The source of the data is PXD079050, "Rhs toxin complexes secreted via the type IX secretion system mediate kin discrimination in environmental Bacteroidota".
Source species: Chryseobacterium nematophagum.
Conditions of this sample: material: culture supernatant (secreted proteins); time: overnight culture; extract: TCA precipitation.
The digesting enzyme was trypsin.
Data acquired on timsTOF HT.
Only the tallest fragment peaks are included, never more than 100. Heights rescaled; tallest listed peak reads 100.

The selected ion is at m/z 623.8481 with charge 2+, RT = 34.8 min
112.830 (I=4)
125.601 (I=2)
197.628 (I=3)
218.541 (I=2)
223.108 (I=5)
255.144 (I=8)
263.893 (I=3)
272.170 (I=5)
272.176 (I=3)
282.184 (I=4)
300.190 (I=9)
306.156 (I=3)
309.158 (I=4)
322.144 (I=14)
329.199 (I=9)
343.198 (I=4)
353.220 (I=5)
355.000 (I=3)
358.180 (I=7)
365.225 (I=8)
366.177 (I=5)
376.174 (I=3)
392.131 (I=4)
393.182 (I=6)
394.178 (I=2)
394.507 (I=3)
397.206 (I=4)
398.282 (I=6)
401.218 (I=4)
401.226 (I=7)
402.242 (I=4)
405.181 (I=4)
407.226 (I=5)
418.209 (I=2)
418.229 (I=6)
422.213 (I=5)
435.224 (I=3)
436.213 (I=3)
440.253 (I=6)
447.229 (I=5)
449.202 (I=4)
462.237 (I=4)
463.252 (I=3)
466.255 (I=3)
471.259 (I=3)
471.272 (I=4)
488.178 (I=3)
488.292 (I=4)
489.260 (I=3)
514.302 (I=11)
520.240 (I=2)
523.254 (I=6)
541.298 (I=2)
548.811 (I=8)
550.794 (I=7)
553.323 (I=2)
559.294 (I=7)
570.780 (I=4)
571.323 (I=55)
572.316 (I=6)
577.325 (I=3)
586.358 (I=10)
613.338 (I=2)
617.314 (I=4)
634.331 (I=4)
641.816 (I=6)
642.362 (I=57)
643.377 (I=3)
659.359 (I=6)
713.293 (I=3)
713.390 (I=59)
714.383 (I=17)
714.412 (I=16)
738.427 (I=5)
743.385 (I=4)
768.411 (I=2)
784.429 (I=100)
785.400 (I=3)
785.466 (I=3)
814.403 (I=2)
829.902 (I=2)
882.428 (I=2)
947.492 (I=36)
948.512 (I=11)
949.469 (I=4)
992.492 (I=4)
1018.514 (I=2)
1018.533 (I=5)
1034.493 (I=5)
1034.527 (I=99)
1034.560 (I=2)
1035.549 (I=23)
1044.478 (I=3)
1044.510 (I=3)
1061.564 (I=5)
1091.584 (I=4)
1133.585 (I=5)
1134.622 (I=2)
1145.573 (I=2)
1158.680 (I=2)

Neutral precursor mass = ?
Result 1245.682 Da; calc: (m/z − 1.00728) × 2.

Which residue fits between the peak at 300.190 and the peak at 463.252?
The step is 163.062; tyrosine (Y) has residue mass 163.063 and matches it.

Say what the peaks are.
272.170: y2 +PR
401.218: y3 +E
514.302: y4 +L
571.323: y5 +G
642.362: y6 +A
713.390: y7 +A
784.429: y8 +A
947.492: y9 +Y
1034.527: y10 +S
1133.585: y11 +V
300.190: b3 +LVS
463.252: b4 +Y
255.144: y2-NH3
282.184: b3-H2O
397.206: internal-GLEP

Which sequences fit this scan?
LVSYAAAGLEPR
Estimated probability: 99%

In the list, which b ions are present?
b3 and b4.

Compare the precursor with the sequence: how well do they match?
Since the calculated m/z is 623.8431, the error works out to +7.9 ppm.

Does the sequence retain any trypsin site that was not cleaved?
Zero.

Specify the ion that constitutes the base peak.
That's y8 at m/z 784.429, in other words the last 8 residues (AAAGLEPR), charge 1+.